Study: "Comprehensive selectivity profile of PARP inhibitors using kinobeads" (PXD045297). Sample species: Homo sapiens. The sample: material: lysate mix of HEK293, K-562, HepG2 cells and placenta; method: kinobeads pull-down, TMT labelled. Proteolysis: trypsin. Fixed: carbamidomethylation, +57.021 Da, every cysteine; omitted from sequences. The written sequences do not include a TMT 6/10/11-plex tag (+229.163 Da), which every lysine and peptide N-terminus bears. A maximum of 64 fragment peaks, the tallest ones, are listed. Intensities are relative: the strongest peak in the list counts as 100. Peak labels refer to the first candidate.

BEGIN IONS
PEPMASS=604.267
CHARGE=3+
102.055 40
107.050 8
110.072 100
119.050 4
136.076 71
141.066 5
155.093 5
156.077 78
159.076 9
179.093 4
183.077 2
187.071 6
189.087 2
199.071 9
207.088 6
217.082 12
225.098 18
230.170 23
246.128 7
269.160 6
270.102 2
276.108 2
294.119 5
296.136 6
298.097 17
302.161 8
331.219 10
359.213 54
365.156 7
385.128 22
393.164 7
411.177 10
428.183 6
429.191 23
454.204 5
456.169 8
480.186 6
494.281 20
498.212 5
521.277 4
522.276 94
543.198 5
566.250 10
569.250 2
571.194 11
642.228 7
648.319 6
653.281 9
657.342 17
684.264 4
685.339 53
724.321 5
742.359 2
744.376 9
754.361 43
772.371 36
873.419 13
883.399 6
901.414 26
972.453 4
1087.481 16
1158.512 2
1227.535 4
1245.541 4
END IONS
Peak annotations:
y1 +H: 156.077
y2 +I: 269.160
y3 +C: 429.191
y4 +H: 566.250
y5 +S: 653.281
y6 +A: 724.321
b1 +E: 359.213
b2 +Y: 522.276
b3 +Y: 685.339
b4 +S: 772.371
b5 +E: 901.414
b6 +A: 972.453
b7 +D: 1087.481
b8 +A: 1158.512
b9 +S: 1245.541
b4-H2O: 754.361
b5-H2O: 883.399
b9-H2O: 1227.535
a1: 331.219
a2: 494.281
a3: 657.342
a4: 744.376
a5: 873.419
internal AS-H2O: 141.066
internal AS: 159.076
internal AD: 187.071
internal SE-CO: 189.087
internal SE-H2O: 199.071
internal SH-H2O: 207.088
internal SE: 217.082
internal SH: 225.098
internal HC-CO: 270.102
internal ASH: 296.136
internal HC: 298.097
internal SHC: 385.128
internal ASHC: 456.169
internal SHCI: 498.212
E immonium: 102.055
H immonium: 110.072
Y immonium: 136.076
tag ion: 230.170
Top candidate: EYYSEADASHCIH
Probability correct: 0.99
PTMs: only the fixed ones | Formula: C75[13C]4H112N19[15N]O27S | Monoisotopic mass: 1809.7831 Da | Matched intensity: 88% | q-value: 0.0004 | From protein: Calcium/calmodulin-dependent protein kinase type II subunit gamma (CAMK2G, Q13555) | Measured neutral mass: 1809.779 Da | Cleavage: one end was not made by the enzyme | Order not shown by the fragments: none